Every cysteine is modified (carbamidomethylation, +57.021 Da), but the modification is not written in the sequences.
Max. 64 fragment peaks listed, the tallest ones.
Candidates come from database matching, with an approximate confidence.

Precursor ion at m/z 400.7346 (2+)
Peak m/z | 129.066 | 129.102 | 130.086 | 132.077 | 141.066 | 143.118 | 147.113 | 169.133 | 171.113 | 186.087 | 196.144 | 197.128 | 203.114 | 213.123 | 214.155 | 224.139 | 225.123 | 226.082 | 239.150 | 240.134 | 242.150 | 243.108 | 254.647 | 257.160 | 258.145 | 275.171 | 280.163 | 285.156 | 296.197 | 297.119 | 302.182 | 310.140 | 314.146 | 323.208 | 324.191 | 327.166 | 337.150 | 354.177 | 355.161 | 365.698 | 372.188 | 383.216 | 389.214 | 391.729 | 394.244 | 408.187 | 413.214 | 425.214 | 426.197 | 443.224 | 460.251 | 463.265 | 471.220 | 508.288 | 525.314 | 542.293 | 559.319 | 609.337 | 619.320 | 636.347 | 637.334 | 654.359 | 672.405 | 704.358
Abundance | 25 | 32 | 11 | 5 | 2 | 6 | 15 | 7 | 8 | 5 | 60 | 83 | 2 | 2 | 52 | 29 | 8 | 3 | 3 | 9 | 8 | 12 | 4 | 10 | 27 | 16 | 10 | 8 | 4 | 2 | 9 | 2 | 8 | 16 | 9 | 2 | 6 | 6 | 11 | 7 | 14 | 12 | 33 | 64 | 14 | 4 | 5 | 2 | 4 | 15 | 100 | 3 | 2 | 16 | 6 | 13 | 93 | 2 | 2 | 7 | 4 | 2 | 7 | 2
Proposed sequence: QIVANQK
Posterior probability: 99%
Modifications: none | Elemental formula: C34H61N11O11 | Monoisotopic mass: 799.4552 Da | Precursor mass error: -0.7 ppm | Share of listed intensity explained: 70% | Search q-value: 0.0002 | Source protein: Large ribosomal subunit protein uL6 (LOC113497792, A0A7E5VYY3) | Protein's organism: Trichoplusia ni | Neutral mass: 799.455 Da
Marked peaks:
460.251	y4
559.319	y5
391.729	precursor-H2O++
214.155	a2
389.214	y3
129.102	y1-H2O
224.139	b2-H2O
258.145	y2-NH3
508.288	b5-H2O
323.208	b3-H2O
275.171	y2
147.113	y1
443.224	y4-NH3
394.244	b4-H2O
372.188	y3-NH3
542.293	y5-NH3
243.108	internal NQ
130.086	y1-NH3
280.163	y5++
257.160	y2-H2O
324.191	b3-NH3
225.123	b2-NH3
171.113	internal VA
242.150	b2
285.156	internal VAN
314.146	internal ANQ
672.405	y6
636.347	b6-H2O
143.118	internal VA-CO
413.214	internal VANQ
186.087	internal AN
637.334	b6-NH3
654.359	b6

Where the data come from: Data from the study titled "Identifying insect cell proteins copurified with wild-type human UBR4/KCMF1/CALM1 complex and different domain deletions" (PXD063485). Sample species: Trichoplusia ni. Human UBR4/KCMF1/CALM1 E4 ubiquitin ligase complexes (wild type and deletions of the KCMF1 ZZ-DZB domain, the UBR4 BS2 domain or the UBR4 UBL domain) were purified from insect cells. LC-MS identified insect proteins that copurify with the complexes, looking for proteins lost on domain deletion. Digests with three proteases were used to map the native N-termini of the copurified proteins. Each run is a combined search result covering several complex variants. Sample conditions: strain: High Five cells; material: purified recombinant human UBR4/KCMF1/CALM1 complex with copurified insect proteins; extract: HisTrap affinity and size-exclusion purification. Cleavage enzyme: trypsin. Measured on Orbitrap Exploris 480 (HCD).